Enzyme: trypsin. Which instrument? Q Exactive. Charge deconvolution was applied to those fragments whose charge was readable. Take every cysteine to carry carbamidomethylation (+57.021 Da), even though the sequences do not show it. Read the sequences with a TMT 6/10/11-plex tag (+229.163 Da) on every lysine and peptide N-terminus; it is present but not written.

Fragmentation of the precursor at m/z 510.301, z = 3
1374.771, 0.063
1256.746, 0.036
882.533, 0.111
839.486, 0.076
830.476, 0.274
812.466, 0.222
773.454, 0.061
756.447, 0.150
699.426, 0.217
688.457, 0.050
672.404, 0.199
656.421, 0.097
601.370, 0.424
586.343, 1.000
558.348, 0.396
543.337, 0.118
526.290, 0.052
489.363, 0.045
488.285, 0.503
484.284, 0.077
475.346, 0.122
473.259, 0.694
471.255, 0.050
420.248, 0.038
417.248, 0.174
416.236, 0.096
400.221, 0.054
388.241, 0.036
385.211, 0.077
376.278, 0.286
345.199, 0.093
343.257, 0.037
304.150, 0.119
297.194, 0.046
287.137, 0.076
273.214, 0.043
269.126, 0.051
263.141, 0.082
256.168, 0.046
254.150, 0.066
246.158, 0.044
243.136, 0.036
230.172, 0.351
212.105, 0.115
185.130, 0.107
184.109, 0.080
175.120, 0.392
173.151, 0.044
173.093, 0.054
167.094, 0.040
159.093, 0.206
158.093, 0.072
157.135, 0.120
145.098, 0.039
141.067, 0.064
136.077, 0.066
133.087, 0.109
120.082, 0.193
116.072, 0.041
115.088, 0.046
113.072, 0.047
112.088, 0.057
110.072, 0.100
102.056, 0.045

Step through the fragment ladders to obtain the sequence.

The precursor appears at m/z 510.301 with charge 3+; its neutral mass is 1527.881 Da.

The y series is read from the C-terminus and starts from water plus a proton (19.018):
y1 175.120: +156.102 = R
y3 417.248: +242.128 = a gap that could be E + L/I
y4 488.285: +71.037 = A
y5 601.370: +113.085 = L/I
y6 672.404: +71.034 = A
y7 773.454: +101.050 = T
y8 830.476: +57.022 = G
Beyond the last y ion, up to the whole peptide (MH+): 698.41 = an unread stretch

From the N-terminus, the b series, with one proton (1.007) as its origin:
b1 345.199: +344.192 = D with the terminal +229.16
b2 416.236: +71.037 = A
b3 473.259: +57.023 = G
b4 586.343: +113.084 = L/I
b5 699.426: +113.083 = L/I
b6 756.447: +57.021 = G

The steps fix DAGLLGTALA(242.128 Da)R, where a mass stands for residues that they leave open. Read L as L or I.

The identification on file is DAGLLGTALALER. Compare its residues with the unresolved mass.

242.128 Da is LE, whose residues add up to 242.127.
Its calculated mass is 1527.882 Da, and the precursor gives 1527.881.

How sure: 99%
Fragment matches:
* 175.120 = y1
* 417.248 = y3
* 488.285 = y4
* 601.370 = y5
* 672.404 = y6
* 773.454 = y7
* 830.476 = y8
* 345.199 = b1
* 416.236 = b2
* 473.259 = b3
* 586.343 = b4
* 699.426 = b5
* 756.447 = b6
* 158.093 = y1-NH3
* 287.137 = y2-NH3
* 400.221 = y3-NH3
* 471.255 = y4-NH3
* 812.466 = y8-H2O
* 839.486 = b7-H2O
* 388.241 = a2
* 558.348 = a4
* 145.098 = TA-CO internal
* 157.135 = AL-CO internal
* 173.093 = TA internal
* 185.130 = AL internal
* 243.136 = LE internal
* 256.168 = ALA internal
* 102.056 = immonium E
* 112.088 = immonium R-NH3
* 230.172 = intact tag